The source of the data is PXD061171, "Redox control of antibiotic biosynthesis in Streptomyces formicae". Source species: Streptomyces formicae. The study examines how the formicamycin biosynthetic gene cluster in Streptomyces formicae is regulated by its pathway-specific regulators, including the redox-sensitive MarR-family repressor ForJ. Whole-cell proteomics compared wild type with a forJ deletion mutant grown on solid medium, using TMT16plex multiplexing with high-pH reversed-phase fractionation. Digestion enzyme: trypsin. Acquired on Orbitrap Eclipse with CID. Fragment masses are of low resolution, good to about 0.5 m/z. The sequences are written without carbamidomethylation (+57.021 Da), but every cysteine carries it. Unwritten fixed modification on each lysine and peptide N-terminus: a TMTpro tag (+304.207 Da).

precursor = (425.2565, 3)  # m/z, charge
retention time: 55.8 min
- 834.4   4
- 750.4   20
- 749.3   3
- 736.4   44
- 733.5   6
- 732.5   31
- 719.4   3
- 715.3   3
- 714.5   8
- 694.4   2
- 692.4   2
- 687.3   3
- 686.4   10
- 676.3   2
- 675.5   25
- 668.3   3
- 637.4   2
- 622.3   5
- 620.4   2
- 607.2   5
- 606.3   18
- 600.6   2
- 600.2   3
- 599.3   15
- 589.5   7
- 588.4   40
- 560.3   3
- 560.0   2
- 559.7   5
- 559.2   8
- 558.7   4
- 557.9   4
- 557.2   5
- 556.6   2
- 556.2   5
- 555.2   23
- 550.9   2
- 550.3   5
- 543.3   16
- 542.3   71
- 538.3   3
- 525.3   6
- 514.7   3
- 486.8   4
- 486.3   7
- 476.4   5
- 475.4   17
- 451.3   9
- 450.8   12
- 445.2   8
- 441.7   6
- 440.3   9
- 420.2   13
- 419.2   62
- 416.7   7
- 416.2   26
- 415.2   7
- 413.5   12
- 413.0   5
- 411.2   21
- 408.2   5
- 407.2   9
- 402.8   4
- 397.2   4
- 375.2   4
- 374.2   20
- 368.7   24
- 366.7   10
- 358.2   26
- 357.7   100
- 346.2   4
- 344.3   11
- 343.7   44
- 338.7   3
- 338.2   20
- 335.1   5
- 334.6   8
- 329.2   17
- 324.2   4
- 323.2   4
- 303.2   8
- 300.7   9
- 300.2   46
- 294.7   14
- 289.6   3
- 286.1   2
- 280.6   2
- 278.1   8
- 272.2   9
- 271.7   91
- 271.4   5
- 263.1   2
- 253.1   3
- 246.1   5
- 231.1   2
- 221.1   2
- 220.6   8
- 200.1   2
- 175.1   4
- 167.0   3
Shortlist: {"IGLSGPAAQR": "99%"}
PTMs: only the fixed ones
Formula: C49[13C]7H97N15[15N]2O16
Monoisotopic mass: 1272.7475 Da
Precursor mass error: +0.2 ppm
Bonds covered: 8 of 9
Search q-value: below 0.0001
Source protein: Cytochrome (KY5_7053c, A0A291QK38)
Species: Streptomyces formicae
Precursor neutral mass: 1272.748 Da
Residues whose order the peaks leave open: I1-G2
What each peak is: 357.7: b5-H2O++; 271.7: y5++; 542.3: y5; 419.2: p-H2O+++; 300.2: y6++; 343.7: y7++; 588.4: b3; 732.5: b5; 675.5: b4; 374.2: y3; 475.4: b2; 543.3: y5 13C; 599.3: y6; 450.8: b7++; 366.7: b5++; 686.4: y7; 303.2: y2; 445.2: y4; 589.5: b3 13C; 733.5: b5 13C; 476.4: b2 13C; 175.1: y1; 375.2: y3 13C; 600.2: y6 13C; 687.3: y7 13C; 676.3: b4 13C